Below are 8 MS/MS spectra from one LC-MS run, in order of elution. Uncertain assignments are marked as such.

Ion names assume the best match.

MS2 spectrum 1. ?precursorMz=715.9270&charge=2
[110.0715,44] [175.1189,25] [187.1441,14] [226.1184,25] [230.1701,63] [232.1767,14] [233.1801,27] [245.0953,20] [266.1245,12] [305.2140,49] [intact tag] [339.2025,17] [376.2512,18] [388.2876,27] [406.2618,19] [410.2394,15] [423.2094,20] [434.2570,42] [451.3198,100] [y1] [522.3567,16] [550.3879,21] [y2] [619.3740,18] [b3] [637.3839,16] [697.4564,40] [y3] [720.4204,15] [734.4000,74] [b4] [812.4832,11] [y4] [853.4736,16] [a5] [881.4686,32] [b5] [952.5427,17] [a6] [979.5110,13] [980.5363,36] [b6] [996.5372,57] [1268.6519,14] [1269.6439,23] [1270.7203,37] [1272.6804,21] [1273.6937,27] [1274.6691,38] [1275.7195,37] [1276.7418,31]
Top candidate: K[+304.2071]GEDFVK[+304.2071] (prob. 0.30) or [+304.2071]-KGEDFVK[+304.2071] (prob. 0.25)

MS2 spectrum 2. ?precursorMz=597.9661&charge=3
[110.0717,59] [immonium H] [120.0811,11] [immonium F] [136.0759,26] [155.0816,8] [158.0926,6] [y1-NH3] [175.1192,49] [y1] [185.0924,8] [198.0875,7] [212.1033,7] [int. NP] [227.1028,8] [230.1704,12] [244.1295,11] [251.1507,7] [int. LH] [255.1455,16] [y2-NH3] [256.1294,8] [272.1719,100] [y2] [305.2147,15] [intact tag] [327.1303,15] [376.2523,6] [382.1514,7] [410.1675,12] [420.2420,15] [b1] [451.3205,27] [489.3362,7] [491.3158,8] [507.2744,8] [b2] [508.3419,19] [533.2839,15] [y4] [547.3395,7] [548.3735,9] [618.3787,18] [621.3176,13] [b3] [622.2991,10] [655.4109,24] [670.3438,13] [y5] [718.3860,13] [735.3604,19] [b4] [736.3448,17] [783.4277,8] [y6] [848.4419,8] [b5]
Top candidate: [+304.2071]-DSNNLC[+57.0215]LHFNPR isolated at M+1 (prob. 0.80) or [+304.2071]-DSNN[+0.9840]LC[+57.0215]LHFNPR (prob. 0.05)

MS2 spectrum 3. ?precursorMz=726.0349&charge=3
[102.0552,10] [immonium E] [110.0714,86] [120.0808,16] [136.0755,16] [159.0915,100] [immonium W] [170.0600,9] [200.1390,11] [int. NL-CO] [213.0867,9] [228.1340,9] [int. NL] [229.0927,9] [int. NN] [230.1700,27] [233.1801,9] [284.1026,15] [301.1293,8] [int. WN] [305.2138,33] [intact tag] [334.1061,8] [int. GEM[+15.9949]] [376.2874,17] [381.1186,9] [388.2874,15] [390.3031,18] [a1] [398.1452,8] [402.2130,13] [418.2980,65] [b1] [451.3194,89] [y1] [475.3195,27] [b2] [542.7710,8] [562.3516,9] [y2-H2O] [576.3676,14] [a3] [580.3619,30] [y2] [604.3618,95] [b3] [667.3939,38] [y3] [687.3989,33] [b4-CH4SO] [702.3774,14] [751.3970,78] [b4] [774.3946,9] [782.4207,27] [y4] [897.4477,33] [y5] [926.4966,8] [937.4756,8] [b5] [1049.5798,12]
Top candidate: [+304.2071]-LGEM[+15.9949]WNNLN[+0.9840]DSEK[+304.2071] isolated at M+1 (prob. 0.85)
Stretches of unproven order: N6-L8

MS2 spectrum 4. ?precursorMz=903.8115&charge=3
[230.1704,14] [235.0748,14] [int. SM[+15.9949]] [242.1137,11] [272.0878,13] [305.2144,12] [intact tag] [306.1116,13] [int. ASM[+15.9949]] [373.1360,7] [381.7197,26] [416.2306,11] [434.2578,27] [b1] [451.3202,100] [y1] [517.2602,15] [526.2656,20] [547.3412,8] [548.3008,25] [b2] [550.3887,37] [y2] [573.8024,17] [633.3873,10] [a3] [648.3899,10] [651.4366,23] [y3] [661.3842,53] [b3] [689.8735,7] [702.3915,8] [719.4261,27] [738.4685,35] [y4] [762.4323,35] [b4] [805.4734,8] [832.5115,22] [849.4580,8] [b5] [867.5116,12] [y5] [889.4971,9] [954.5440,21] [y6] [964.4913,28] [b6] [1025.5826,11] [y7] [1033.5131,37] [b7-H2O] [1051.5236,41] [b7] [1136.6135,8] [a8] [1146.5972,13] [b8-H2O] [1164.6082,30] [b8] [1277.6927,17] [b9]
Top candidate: [+304.2071]-ENITSDSLLTASM[+15.9949]ASESTVK[+304.2071] isolated at M+1 (prob. 0.99)
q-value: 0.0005
Stretches of unproven order: T10-M13

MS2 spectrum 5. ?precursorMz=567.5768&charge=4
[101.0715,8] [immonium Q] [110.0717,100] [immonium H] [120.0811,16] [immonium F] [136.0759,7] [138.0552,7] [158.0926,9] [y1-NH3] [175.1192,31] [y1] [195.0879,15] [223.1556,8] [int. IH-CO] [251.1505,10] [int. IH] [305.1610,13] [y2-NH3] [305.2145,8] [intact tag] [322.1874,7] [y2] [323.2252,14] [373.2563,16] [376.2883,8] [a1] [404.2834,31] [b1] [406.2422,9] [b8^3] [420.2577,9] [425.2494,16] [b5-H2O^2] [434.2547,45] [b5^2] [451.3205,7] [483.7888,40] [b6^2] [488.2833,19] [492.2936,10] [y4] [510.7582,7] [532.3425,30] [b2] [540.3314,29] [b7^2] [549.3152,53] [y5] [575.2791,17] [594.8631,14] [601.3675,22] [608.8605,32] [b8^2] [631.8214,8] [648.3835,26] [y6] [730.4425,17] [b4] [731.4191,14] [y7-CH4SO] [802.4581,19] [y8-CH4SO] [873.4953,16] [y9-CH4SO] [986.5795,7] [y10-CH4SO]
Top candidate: [+304.2071]-VQPTHVIHLAAM[+15.9949]VGGLFR isolated at M+1 (prob. 0.99)
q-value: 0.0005
Stretches of unproven order: P3-T4, L9-M12, G15-L16

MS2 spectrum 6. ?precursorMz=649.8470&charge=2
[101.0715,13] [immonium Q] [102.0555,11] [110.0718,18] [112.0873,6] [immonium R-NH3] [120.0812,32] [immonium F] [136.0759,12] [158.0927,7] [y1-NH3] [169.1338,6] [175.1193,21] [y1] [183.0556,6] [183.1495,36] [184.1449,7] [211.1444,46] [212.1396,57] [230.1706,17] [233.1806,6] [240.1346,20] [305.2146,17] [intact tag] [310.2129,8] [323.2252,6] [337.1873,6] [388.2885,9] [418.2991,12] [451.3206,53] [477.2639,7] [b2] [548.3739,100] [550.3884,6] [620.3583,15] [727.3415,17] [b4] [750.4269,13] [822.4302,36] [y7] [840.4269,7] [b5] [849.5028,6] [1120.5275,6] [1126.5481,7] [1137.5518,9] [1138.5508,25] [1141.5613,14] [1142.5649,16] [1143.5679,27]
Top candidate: [+304.2071]-GDFCIQVGR (prob. 0.98)
Stretches of unproven order: G1-D2, F3-C4, Q6-G8

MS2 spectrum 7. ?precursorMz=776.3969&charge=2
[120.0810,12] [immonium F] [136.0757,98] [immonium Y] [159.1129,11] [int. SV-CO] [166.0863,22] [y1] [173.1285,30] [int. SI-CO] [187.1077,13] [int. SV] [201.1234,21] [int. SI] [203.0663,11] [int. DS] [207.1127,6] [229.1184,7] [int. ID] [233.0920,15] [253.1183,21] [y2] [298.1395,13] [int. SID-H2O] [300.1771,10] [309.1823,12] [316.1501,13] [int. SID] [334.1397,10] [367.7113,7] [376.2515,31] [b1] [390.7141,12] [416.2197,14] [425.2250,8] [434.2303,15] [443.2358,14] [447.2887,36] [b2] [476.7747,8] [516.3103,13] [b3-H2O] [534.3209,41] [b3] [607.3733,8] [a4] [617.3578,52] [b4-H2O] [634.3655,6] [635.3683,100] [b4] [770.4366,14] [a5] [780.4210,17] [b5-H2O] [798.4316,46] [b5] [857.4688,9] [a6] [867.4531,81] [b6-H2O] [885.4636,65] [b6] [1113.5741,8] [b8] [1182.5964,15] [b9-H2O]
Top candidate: [+304.2071]-AASTYSIDSVSF (prob. 0.99)
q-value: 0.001
Stretches of unproven order: I7-D8, S9-V10

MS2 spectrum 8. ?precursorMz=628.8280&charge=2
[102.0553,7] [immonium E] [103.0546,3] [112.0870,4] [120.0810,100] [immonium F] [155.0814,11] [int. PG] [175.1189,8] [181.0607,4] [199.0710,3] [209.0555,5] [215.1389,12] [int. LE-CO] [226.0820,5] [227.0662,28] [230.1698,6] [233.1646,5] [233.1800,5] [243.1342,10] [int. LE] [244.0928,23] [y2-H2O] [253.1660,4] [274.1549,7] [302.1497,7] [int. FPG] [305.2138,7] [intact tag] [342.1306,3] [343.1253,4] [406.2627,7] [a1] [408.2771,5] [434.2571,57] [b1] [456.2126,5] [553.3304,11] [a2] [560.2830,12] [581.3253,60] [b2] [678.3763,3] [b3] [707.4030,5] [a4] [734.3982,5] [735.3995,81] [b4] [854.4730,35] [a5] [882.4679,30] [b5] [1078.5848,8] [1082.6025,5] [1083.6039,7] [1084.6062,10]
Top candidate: [+304.2071]-EFPGFLEN (prob. 0.90)
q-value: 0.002
Stretches of unproven order: L6-N8

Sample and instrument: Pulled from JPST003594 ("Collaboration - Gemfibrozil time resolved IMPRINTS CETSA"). The analysed material came from Homo sapiens. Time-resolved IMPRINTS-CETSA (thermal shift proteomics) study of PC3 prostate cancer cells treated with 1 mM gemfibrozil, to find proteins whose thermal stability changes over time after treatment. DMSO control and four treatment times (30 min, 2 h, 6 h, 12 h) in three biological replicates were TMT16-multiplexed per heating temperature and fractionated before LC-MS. Sample conditions: strain: PC3; fraction: 7. Proteolysis: trypsin. Instrument: Q Exactive; fragmentation: HCD.